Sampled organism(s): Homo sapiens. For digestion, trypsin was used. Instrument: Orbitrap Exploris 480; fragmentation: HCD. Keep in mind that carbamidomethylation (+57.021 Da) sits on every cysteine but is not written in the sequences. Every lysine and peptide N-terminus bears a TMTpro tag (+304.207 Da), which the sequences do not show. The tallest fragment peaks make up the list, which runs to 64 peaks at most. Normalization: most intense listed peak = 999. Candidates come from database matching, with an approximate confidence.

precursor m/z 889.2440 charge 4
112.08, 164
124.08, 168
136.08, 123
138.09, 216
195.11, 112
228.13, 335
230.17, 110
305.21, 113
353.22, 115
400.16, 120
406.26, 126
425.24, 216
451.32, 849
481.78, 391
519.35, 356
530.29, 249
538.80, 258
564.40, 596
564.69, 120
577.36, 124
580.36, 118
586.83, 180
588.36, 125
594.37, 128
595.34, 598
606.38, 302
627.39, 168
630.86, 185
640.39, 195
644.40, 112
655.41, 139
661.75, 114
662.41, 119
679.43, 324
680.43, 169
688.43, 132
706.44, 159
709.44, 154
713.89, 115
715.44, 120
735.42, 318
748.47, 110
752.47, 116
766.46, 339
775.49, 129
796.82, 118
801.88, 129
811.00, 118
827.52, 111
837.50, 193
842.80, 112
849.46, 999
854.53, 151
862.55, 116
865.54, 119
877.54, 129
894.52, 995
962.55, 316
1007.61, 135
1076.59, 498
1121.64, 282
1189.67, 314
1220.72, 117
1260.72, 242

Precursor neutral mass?
In daltons, 3552.947, from (m/z − 1.00728) × 4.

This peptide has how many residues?
Length: 29 residues.

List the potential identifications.
TISENLNLALNSASAIGCTVVNIGASDLK (high)

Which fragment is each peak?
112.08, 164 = ?
124.08, 168 = ?
136.08, 123 = ?
138.09, 216 = ?
195.11, 112 = ?
228.13, 335 = internal NL
230.17, 110 = ?
305.21, 113 = cleaved tag
353.22, 115 = ?
400.16, 120 = ?
406.26, 126 = b1
425.24, 216 = ?
451.32, 849 = y1
481.78, 391 = ?
519.35, 356 = b2
530.29, 249 = ?
538.80, 258 = ?
564.40, 596 = y2
564.69, 120 = ?
577.36, 124 = ?
580.36, 118 = ?
586.83, 180 = ?
588.36, 125 = b3-H2O
594.37, 128 = ?
595.34, 598 = ?
606.38, 302 = b3
627.39, 168 = ?
630.86, 185 = ?
640.39, 195 = ?
644.40, 112 = ?
655.41, 139 = ?
661.75, 114 = ?
662.41, 119 = ?
679.43, 324 = y3
680.43, 169 = ?
688.43, 132 = ?
706.44, 159 = ?
709.44, 154 = ?
713.89, 115 = ?
715.44, 120 = ?
735.42, 318 = b4
748.47, 110 = ?
752.47, 116 = ?
766.46, 339 = y4
775.49, 129 = ?
796.82, 118 = ?
801.88, 129 = ?
811.00, 118 = ?
827.52, 111 = ?
837.50, 193 = y5
842.80, 112 = ?
849.46, 999 = b5
854.53, 151 = ?
862.55, 116 = ?
865.54, 119 = ?
877.54, 129 = ?
894.52, 995 = y6
962.55, 316 = b6
1007.61, 135 = y7
1076.59, 498 = b7
1121.64, 282 = y8
1189.67, 314 = b8
1220.72, 117 = y9
1260.72, 242 = b9

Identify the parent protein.
Plastin-1 (PLS1, Q14651), residues 191 to 219.

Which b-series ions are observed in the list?
b1, b2, b3, b4, b5, b6, b7, b8 and b9.